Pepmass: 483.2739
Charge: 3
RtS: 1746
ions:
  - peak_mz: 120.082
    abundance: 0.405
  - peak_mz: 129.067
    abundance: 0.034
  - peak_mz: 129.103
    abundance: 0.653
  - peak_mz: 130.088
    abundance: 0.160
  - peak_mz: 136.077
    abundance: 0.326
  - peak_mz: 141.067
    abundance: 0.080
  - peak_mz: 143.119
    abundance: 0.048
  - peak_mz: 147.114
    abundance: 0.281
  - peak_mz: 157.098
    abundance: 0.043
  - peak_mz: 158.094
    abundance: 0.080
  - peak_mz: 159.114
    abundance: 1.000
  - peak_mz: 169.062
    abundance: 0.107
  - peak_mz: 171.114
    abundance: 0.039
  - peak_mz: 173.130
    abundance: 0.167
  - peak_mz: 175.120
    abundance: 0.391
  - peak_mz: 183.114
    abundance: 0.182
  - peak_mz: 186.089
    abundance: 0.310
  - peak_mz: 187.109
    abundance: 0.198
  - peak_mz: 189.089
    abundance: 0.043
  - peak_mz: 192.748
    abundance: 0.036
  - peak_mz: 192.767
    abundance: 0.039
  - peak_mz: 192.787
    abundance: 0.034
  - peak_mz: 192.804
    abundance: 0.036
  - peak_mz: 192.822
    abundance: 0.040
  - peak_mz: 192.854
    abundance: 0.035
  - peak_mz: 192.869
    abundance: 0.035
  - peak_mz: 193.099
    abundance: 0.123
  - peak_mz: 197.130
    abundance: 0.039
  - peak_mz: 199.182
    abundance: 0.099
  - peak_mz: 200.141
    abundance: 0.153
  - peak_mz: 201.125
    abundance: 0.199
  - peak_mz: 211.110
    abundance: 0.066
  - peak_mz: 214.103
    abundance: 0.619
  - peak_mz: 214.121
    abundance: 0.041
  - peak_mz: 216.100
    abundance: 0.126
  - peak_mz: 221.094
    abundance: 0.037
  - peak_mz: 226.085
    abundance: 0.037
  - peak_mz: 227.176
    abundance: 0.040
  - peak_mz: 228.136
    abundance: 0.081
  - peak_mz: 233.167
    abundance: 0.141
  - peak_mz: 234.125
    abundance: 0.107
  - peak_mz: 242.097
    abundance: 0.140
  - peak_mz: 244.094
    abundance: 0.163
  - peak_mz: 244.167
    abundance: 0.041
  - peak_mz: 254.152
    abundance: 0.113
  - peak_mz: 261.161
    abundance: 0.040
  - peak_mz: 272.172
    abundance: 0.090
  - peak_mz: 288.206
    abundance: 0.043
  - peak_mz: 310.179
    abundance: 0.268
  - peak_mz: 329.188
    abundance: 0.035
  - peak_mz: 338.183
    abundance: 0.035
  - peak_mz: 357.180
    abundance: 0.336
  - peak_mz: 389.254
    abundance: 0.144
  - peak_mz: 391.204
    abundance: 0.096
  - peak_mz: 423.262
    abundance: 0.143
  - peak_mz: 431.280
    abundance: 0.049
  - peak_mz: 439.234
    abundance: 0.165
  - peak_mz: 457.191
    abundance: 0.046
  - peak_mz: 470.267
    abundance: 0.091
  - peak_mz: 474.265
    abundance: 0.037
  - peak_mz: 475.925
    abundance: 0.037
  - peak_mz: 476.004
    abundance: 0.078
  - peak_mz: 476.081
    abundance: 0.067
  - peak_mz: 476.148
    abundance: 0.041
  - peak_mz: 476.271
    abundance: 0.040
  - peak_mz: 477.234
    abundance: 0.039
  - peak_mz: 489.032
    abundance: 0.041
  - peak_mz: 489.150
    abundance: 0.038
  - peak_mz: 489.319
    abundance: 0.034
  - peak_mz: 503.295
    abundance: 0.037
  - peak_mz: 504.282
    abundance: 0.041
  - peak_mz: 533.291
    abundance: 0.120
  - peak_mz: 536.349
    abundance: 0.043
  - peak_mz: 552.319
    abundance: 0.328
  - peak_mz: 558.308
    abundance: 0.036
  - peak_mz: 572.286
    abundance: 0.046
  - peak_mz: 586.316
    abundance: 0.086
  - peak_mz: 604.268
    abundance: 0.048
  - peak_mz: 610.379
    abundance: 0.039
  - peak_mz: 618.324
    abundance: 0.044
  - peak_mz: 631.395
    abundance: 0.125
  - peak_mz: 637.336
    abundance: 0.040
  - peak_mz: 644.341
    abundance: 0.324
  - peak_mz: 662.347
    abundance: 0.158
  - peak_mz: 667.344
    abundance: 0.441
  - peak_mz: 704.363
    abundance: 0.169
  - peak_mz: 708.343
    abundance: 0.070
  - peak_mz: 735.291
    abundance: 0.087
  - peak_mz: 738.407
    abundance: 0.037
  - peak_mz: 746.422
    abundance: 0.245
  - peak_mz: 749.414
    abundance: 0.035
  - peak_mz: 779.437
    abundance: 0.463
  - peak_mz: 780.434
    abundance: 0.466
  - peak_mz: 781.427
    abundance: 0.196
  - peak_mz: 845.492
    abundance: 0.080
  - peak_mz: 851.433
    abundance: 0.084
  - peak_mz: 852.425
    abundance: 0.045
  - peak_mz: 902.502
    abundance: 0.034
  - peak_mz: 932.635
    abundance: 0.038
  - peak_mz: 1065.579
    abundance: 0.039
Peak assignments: nothing assigned
Ranked matches: unassigned

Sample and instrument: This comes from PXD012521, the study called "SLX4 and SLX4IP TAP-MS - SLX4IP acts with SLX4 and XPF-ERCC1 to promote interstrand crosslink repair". The sample derives from Homo sapiens. The sample: strain: HEK293T; material: cells; treatment: mitomycin C; dose: 100 ng/ml; time: 24 h; extract: tandem affinity purification (streptavidin and S-protein beads). The protease here was trypsin. Spectra from Q Exactive, fragmentation method HCD.